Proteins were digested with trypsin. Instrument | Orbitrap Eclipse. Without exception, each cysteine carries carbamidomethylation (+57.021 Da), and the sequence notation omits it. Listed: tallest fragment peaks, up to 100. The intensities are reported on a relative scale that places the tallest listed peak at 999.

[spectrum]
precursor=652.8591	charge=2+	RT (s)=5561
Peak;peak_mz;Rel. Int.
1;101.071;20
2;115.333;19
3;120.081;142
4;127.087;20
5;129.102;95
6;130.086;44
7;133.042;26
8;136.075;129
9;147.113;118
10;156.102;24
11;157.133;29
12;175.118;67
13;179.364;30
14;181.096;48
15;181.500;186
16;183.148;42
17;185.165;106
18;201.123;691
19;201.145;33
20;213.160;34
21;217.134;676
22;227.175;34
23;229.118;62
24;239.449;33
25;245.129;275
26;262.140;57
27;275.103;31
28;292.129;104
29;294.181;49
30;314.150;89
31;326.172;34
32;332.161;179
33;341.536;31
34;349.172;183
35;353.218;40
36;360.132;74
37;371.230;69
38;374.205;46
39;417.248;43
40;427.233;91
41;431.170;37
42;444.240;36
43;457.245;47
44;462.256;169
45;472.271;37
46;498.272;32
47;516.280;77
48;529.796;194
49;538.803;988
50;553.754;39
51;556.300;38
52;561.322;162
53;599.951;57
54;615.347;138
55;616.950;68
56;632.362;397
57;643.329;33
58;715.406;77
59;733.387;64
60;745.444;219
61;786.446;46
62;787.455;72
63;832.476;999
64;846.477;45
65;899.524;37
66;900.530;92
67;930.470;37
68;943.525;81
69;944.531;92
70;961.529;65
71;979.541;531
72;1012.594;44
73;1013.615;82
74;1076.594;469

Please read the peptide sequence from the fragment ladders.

A neutral mass of 1303.704 Da follows from the precursor at m/z 652.8591 with charge 2+.

y series from the C-terminal end, starting value H2O + H+ (19.018):
y1 147.113: +128.095 = K
y2 262.140: +115.027 = D
y3 349.172: +87.032 = S
y4 462.256: +113.084 = L/I
y5 561.322: +99.066 = V
y6 632.362: +71.040 = A
y7 745.444: +113.082 = L/I
y8 832.476: +87.032 = S
y9 979.541: +147.065 = F
y10 1076.594: +97.053 = P
From the last y ion to the intact peptide (MH+): 228.12 = a gap that could be D + L/I, or E + V

The b series is read from the N-terminus and starts from a proton (1.007):
b2 229.118: +228.111 = a gap that could be D + L/I, or E + V, or M + P
b3 326.172: +97.054 = P

From these steps alone: [228.111]PFSLAVLSDK. Any L could be I.

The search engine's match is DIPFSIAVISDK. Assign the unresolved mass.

- DI: calculated 228.111, observed 228.111
Calculated mass 1303.702 Da; observed 1303.704 Da.

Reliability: 0.99
Matched peaks: 120.08 imm(F), 129.10 y1-H2O, 130.09 y1-NH3, 147.11 y1, 201.12 a2, 217.13 internal PF-CO, 229.12 b2, 245.13 internal PF, 262.14 y2, 314.15 internal PFS-H2O, 326.17 b3, 332.16 internal PFS, 349.17 y3, 371.23 internal SIAV, 462.26 y4, 516.28 internal PFSIA, 529.80 y10-H2O^2, 538.80 y10^2, 561.32 y5, 615.35 internal PFSIAV, 632.36 y6, 745.44 y7, 832.48 y8, 961.53 y9-H2O, 979.54 y9, 1076.59 y10
Probably co-isolated: LVCAQAANANPLYLYFK (3+), giving 213.16 b2, 294.18 y2, 457.25 y3, 733.39 y5, 846.48 y6, 943.53 y7